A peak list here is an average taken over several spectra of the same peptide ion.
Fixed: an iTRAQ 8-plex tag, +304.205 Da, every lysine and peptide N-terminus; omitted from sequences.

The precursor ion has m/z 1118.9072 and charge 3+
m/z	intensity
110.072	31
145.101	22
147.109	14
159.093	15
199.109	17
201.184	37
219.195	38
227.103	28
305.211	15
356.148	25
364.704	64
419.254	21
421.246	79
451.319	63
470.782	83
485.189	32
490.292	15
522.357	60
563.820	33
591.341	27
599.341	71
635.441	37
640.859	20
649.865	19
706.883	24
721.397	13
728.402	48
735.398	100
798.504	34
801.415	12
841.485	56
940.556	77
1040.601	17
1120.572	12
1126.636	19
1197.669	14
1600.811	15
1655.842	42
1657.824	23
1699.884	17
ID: NATHLVWATGGGMVPEEEMNQYLAK
ID confidence: 99%
Lower-ranked matches: none in contention
Calculated mass: 3353.6998 Da
Share of listed intensity explained: 88%
Backbone bonds with an ion: 18 of 24
Residues whose order the peaks leave open: P15-M19, N20-Q21
Fragment annotation:
110.072	31	imm. H
145.101	22	?
147.109	14	?
159.093	15	imm. W
199.109	17	int(PE-CO)
201.184	37	?
219.195	38	?
227.103	28	int(PE)
305.211	15	tag ion
356.148	25	int(PEE)
364.704	64	b4++
419.254	21	b1
421.246	79	b5++
451.319	63	y1
470.782	83	b6++
485.189	32	int(PEEE)
490.292	15	b2
522.357	60	y2
563.820	33	b7++
591.341	27	b3
599.341	71	b8++
635.441	37	y3
640.859	20	b9-H2O++
649.865	19	b9++
706.883	24	b11++
721.397	13	?
728.402	48	b4
735.398	100	b12++
798.504	34	y4
801.415	12	?
841.485	56	b5
940.556	77	b6
1040.601	17	y6
1120.572	12	?
1126.636	19	b7
1197.669	14	b8
1600.811	15	b13
1655.842	42	y11
1657.824	23	?
1699.884	17	b14

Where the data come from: Sample: Escherichia coli. Spectra were acquired by HCD fragmentation.